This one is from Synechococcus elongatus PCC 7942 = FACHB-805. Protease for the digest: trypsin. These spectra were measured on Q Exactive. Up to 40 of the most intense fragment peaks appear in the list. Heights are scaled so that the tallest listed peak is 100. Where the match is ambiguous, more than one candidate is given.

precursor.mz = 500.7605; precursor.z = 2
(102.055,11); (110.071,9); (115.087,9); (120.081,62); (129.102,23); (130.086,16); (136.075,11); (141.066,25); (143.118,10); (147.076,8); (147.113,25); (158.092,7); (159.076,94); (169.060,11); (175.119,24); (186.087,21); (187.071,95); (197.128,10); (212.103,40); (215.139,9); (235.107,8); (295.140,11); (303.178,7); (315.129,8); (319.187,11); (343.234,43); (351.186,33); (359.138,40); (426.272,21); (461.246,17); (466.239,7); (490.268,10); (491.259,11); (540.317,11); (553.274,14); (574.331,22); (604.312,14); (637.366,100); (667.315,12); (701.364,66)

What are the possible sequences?
DALPNM[Oxidation]PVK
Probability: 99%

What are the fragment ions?
y1-H2O+ (129.102); y1-NH3+ (130.086); y1+ (147.113); a2+ (159.076); b2-H2O+ (169.060); b2+ (187.071); PV internal (197.128); PN internal (212.103); y6-CH4SO++ (319.187); y3+ (343.234); y6++ (351.186); PNM[Oxidation] internal (359.138); y4-CH4SO+ (426.272); y4+ (490.268); y5-CH4SO+ (540.317); y5+ (604.312); y6-CH4SO+ (637.366); y6+ (701.364)

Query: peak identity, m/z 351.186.
The signal at m/z 351.186 is annotated y6++: the last 6 residues (PNMPVK), charge 2+.

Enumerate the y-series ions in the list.
y1, y3, y4, y5 and y6.

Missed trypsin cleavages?
No missed cleavages.

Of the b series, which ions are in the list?
b2.